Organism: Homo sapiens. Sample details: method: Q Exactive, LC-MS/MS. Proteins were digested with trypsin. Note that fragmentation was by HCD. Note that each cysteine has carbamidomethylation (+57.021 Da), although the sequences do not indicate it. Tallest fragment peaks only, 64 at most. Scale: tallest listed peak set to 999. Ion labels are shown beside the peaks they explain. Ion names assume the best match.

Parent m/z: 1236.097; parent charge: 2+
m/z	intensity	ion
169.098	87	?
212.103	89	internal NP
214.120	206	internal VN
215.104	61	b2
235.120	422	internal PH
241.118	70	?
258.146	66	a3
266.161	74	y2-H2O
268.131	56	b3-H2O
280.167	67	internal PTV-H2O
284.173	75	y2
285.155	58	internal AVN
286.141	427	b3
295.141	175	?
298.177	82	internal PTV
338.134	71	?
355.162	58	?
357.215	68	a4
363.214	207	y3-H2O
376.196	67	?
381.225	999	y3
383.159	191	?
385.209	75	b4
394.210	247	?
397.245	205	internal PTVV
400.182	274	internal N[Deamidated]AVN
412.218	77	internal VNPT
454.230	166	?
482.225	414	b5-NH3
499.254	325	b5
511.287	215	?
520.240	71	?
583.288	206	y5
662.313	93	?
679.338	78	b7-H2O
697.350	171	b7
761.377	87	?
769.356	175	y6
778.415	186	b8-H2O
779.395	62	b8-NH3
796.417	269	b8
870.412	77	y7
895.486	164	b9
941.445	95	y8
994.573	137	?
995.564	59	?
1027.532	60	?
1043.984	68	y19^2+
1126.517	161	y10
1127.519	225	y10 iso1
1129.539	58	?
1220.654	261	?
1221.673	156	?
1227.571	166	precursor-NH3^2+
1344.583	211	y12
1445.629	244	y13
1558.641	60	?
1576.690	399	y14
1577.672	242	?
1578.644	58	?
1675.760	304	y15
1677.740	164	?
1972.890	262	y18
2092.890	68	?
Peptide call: VN[Deamidated]AVNPTVVMTSMGQATWSDPHK
Conf.: confident
Molecular formula: C106H167N29O35S2 | Share of listed intensity explained: 73% | Backbone bonds with an ion: 16 of 22 | Source protein: L-xylulose reductase (DCXR, Q7Z4W1) | Protein positions: 174-196 | Measured neutral mass: 2470.179 Da | Stretches of unproven order: V1-N2, P6-T7, S12-M13, G14-Q15, S19-D20, H22-K23